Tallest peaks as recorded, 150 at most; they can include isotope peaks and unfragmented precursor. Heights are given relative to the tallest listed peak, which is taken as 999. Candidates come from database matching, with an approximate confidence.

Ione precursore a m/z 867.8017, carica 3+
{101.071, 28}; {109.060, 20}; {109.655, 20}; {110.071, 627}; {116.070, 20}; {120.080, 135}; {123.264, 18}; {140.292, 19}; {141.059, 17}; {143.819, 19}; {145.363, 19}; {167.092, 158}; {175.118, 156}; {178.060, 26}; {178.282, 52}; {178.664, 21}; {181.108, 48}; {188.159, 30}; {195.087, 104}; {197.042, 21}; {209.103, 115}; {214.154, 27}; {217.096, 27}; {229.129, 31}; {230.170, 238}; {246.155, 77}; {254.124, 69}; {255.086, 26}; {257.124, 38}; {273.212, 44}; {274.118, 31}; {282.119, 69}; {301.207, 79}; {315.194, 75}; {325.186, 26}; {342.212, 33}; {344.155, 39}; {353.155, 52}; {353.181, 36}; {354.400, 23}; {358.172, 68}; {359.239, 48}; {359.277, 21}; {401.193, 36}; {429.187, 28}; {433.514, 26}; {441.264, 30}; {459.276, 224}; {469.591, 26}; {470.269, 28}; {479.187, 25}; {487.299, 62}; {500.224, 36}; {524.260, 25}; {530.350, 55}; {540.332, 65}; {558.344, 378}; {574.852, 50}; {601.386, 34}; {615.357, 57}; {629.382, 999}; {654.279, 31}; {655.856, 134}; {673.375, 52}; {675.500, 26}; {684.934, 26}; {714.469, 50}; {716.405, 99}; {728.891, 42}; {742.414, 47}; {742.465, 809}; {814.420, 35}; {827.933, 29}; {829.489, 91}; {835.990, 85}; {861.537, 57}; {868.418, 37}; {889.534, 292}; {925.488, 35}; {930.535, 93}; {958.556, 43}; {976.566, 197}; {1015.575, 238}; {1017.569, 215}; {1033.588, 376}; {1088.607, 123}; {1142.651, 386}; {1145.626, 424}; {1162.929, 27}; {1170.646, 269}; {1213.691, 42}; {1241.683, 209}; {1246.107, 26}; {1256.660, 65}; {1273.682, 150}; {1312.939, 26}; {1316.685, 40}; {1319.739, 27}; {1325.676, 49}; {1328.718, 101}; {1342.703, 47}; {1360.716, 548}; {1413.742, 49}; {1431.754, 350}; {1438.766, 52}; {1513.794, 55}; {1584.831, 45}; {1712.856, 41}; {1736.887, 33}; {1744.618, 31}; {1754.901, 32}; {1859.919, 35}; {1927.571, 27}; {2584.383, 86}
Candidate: [TMT6plex]-AASVALFSGHASQGASTITQQLAR
Probability correct: 0.99
Modified residues: a TMT 6/10/11-plex tag on the N-terminus
Calculated mass: 2600.3874 Da
Share of listed intensity explained: 86%
Backbone bonds with an ion: 22 of 23
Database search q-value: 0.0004
Precursor neutral mass: 2600.383 Da
Residues whose order the peaks leave open: A2-S3
What each peak is:
101.071	immonium Q
110.071	immonium H
120.080	immonium F
167.092	internal GH-CO
175.118	y1
181.108	internal HA-CO
195.087	internal GH
209.103	internal HA
229.129	y2-NH3
230.170	intact tag
246.155	y2
257.124	internal QQ
273.212	a1
282.119	internal SGH
301.207	b1
342.212	y3-NH3
344.155	internal ASQG
353.155	internal SGHA
358.172	internal TQQ
359.239	y3
429.187	internal FSGH
441.264	b3-H2O
459.276	b3
470.269	y4-NH3
487.299	y4
530.350	a4
540.332	b4-H2O
558.344	b4
601.386	a5
615.357	y5
629.382	b5
655.856	b12-H2O^2
714.469	a6
716.405	y6
728.891	b13^2
742.465	b6
829.489	y7
861.537	a7
889.534	b7
930.535	y8
958.556	b8-H2O
976.566	b8
1015.575	b9-H2O
1017.569	y9
1033.588	b9
1088.607	y10
1142.651	a10
1145.626	y11
1170.646	b10
1213.691	a11
1241.683	b11
1256.660	y12-NH3
1273.682	y12
1328.718	b12
1342.703	y13-H2O
1360.716	y13
1413.742	y14-H2O
1431.754	y14
1438.766	b13-H2O
1513.794	b14
1584.831	b15
1712.856	y17
1754.901	b17-H2O
1859.919	y18

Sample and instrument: Proteins were cut into peptides with trypsin. Spectrometer: Orbitrap Fusion Lumos.